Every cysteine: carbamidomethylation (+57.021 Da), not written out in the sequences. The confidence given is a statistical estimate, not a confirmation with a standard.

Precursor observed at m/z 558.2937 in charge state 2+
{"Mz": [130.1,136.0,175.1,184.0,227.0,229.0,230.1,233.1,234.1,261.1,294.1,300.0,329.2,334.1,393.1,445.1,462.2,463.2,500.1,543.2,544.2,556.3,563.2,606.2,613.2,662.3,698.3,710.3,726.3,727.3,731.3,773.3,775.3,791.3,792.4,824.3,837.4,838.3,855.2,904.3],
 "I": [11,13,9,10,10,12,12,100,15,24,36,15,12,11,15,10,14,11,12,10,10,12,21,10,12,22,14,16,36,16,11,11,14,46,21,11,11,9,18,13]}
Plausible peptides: {"FLEGLYVM(ox)K": 0.99}
Molecular formula: C53H82N10O14S | Precursor error: -0.4 ppm | Bond coverage: 5 of 8
Ion assignments: 136.0 imm(Y), 233.1 a2, 261.1 b2, 294.1 y2, 393.1 y3, 556.3 y4, 726.3 y6, 727.3 y6 isotope, 837.4 y7-H2O, 855.2 y7

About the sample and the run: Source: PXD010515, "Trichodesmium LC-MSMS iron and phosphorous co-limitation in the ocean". The sample is from Trichodesmium erythraeum IMS101. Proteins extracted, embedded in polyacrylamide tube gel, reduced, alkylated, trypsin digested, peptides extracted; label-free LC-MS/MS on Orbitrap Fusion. Sample conditions: strain: IMS101. Digestion: trypsin. Data were collected on Orbitrap Fusion. Low-resolution MS/MS; allow 0.5 m/z on fragment masses.